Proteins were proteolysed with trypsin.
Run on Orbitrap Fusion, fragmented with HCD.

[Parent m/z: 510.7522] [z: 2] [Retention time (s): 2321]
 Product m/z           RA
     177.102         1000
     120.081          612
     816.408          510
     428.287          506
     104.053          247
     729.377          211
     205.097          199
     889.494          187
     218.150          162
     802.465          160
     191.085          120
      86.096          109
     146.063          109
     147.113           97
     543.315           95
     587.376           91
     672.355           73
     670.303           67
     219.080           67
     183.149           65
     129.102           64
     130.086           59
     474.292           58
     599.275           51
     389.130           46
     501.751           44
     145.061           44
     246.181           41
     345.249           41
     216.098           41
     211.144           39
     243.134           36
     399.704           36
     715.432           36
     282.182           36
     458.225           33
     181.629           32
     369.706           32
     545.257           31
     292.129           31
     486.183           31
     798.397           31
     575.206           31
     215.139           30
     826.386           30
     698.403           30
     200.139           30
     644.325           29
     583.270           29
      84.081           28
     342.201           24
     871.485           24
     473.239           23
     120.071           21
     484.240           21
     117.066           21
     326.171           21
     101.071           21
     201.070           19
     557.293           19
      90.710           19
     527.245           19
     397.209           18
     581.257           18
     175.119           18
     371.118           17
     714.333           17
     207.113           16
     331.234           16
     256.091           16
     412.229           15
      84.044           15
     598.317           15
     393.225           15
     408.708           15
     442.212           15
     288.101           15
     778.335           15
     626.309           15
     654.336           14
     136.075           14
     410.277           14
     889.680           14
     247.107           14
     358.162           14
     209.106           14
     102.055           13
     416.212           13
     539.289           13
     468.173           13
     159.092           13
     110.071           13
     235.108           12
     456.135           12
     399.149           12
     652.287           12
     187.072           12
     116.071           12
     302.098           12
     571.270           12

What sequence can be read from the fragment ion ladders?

Since the precursor at m/z 510.7522 has charge 2+, its neutral mass is 1019.490 Da.

The y-ion series, read from the C-terminus, with a start of 19.018 (water plus a proton):
y1 147.113: +128.095 = K
y2 218.150: +71.037 = A
y3 331.234: +113.084 = L/I
y4 428.287: +97.053 = P
y5 543.315: +115.028 = D
y6 672.355: +129.040 = E
y7 729.377: +57.022 = G
y8 816.408: +87.031 = S
Difference between MH+ and the last y ion: 204.09 = possibly F + G

b series from the N-terminal end, starting value H+ (1.007):
b2 205.097: +204.090 = possibly F + G
b3 292.129: +87.032 = S

Result: [204.090 Da]SGEDPLAK, incomplete where a mass is shown. Read L as L or I.

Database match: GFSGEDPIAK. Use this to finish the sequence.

Gap 204.090 -> GF (204.090)
Total: 1019.492 Da calculated, 1019.490 Da from the precursor.

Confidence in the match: 0.99
Annotation: 147.113 is y1, 218.150 is y2, 331.234 is y3, 428.287 is y4, 543.315 is y5, 672.355 is y6, 729.377 is y7, 816.408 is y8, 408.708 is y8^2, 205.097 is b2, 292.129 is b3, 129.102 is y1-H2O, 130.086 is y1-NH3, 200.139 is y2-H2O, 410.277 is y4-H2O, 798.397 is y8-H2O, 399.704 is y8-H2O^2, 473.239 is y9-H2O^2, 575.206 is b6-H2O, 177.102 is a2, 501.751 is precursor-H2O^2, 117.066 is internal-SG-CO, 145.061 is internal-SG, 183.149 is internal-PI-CO, 187.072 is internal-GE, 207.113 is internal-FS-CO, 211.144 is internal-PI, 235.108 is internal-FS, 282.182 is internal-PIA, 302.098 is internal-GED, 326.171 is internal-DPI, 389.130 is internal-SGED, 397.209 is internal-DPIA, 399.149 is internal-GEDP, 84.044 is imm E-H2O, 84.081 is imm K-NH3, 86.096 is imm L/I, 102.055 is imm E, 120.081 is imm F